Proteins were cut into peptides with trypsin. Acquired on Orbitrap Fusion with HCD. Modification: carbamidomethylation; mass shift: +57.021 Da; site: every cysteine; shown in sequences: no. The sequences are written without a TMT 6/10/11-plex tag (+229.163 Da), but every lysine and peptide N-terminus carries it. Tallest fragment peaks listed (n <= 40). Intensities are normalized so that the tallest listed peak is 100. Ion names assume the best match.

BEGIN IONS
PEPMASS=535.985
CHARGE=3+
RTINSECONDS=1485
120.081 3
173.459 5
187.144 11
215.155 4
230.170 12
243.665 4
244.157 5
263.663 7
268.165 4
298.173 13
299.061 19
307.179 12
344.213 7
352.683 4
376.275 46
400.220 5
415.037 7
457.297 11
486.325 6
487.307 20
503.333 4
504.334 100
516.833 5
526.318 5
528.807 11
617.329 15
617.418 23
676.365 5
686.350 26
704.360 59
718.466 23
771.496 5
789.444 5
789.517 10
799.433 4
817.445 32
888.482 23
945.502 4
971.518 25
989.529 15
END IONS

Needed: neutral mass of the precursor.
Using (m/z − 1.00728) × 3, the mass is 1604.933 Da.

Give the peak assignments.
| m/z | ion |
|---|---|
| 230.170 | tag ion |
| 244.157 | y2-NH3^2+ |
| 344.213 | b1 |
| 376.275 | y1 |
| 457.297 | b2 |
| 486.325 | y2-H2O |
| 487.307 | y2-NH3 |
| 504.334 | y2 |
| 617.329 | b3 |
| 617.418 | y3 |
| 676.365 | a4 |
| 686.350 | b4-H2O |
| 704.360 | b4 |
| 718.466 | y4 |
| 771.496 | y5-H2O |
| 789.444 | a5 |
| 799.433 | b5-H2O |
| 817.445 | b5 |
| 888.482 | b6 |
| 971.518 | b7-H2O |
| 989.529 | b7 |

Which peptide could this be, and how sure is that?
{"NICSLATIQK": 0.99}